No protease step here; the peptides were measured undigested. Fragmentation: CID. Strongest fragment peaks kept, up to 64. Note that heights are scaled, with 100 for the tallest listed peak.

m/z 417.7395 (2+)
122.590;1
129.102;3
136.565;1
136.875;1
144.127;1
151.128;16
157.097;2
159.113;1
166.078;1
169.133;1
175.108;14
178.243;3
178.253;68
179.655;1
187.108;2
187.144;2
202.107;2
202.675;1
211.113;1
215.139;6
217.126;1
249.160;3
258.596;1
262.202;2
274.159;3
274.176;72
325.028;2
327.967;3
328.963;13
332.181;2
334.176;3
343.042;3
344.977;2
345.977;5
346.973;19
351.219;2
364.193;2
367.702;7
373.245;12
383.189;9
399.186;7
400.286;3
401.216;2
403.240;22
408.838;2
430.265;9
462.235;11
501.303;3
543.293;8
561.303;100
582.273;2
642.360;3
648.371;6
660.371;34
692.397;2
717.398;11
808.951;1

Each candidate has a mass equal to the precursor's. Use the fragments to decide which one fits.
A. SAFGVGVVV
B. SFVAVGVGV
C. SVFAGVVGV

Pick C, SVFAGVVGV.

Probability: 99%
Peak identities:
y2-H2O: 157.097
a2: 159.113
y2: 175.108
b2: 187.108
y3: 274.176
b3: 334.176
y4: 373.245
y5: 430.265
b5: 462.235
y6: 501.303
b6-H2O: 543.293
b6: 561.303
b7-H2O: 642.360
y7: 648.371
b7: 660.371
b8: 717.398